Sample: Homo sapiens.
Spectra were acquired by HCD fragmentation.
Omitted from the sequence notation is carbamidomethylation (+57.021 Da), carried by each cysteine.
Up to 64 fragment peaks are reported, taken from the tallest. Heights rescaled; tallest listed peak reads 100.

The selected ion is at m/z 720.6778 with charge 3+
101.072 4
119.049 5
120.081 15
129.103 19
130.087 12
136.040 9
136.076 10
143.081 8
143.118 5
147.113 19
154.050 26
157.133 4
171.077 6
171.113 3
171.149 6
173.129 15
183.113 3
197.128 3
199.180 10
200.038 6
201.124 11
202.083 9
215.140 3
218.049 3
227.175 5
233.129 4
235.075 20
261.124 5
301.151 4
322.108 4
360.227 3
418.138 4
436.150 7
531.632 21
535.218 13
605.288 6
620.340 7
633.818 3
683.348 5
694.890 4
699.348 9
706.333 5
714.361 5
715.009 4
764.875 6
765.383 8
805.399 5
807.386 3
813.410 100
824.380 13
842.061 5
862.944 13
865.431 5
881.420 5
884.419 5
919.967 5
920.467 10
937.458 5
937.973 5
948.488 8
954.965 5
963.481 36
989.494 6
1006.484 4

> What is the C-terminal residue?
Lysine (K)

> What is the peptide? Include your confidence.
- SM[+15.9949]SNVPYVMNRGSTPYGGVK 99%

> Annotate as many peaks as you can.
129.103 y1-H2O+; 130.087 y1-NH3+; 136.076 imm Y; 147.113 y1+; 171.077 b2-CH4SO+; 197.128 internal-VP; 202.083 internal-SN; 233.129 internal-PY-CO; 235.075 b2+; 261.124 internal-PY; 301.151 internal-SNV; 322.108 b3+; 360.227 y4+; 418.138 b4-H2O+; 436.150 b4+; 535.218 b5+; 620.340 y6+; 633.818 y12++; 683.348 y13++; 699.348 precursor-CH4SO+++; 715.009 precursor-NH3+++; 764.875 y14++; 765.383 y14++ isotope; 813.410 y15++; 862.944 y16++; 919.967 y17++; 920.467 y17++ isotope; 954.965 y18-NH3++; 963.481 y18++

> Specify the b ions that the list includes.
b2, b3, b4 and b5.